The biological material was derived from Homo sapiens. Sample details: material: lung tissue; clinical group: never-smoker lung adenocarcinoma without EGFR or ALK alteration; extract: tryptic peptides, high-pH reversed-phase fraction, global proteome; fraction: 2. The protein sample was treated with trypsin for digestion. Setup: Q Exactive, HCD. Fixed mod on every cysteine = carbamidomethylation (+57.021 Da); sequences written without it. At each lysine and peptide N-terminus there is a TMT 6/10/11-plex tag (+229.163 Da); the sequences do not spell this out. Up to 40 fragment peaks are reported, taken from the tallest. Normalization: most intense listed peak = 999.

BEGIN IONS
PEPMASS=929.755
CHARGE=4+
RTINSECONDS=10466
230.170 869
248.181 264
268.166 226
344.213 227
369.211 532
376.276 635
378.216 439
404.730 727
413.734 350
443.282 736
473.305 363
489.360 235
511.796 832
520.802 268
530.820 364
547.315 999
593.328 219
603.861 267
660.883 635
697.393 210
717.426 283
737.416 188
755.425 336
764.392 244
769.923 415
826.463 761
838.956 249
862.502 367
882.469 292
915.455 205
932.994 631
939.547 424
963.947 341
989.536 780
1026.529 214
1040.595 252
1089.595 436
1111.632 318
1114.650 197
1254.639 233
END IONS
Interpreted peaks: y1 376.28, y2 489.36, y7++ 473.31, y8++ 530.82, y14++ 838.96, y15++ 882.47, y16++ 932.99, y17++ 989.54, y19++ 1089.60, b1 344.21, b2 443.28, b5 755.43, b6 826.46, b7 939.55, b8 1040.60, b9 1111.63, b5-H2O 737.42, whole tag 230.17
Call: NVPNTALTALENASILTSSLTAEDDRGGSVIK
Probability: 99%
Also possible: none in contention
PTMs: only the fixed ones | Chemical formula: C153[13C]8H273N41[15N]2O56 | Calculated mass: 3715.0045 Da | Share of listed intensity explained: 49% | Organism: Homo sapiens